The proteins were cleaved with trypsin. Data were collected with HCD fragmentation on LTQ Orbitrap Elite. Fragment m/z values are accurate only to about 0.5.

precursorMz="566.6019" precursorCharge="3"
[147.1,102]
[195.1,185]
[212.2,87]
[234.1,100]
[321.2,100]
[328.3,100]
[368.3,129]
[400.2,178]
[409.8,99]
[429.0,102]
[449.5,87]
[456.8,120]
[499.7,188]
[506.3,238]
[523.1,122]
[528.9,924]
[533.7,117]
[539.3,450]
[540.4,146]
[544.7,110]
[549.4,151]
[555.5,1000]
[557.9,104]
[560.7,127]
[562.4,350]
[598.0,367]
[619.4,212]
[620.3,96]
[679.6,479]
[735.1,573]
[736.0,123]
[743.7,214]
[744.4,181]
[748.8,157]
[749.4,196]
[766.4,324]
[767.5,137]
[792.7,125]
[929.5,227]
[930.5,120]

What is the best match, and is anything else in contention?
NPEYAGHYFINASSK (confidence 99%)

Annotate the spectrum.
147.1 y1 | 195.1 b2-NH3 | 212.2 b2 | 234.1 y2 | 321.2 y3 | 506.3 y5 | 528.9 y14 3+ | 533.7 y9 2+ | 560.7 p-H2O 3+ | 562.4 y10 2+ | 598.0 y11 2+ | 619.4 y6 | 620.3 y6 isotope | 679.6 y12 2+ | 735.1 y13-H2O 2+ | 743.7 y13 2+ | 766.4 y7 | 767.5 y7 isotope | 792.7 y14 2+ | 929.5 y8 | 930.5 y8 isotope

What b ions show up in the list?
b2.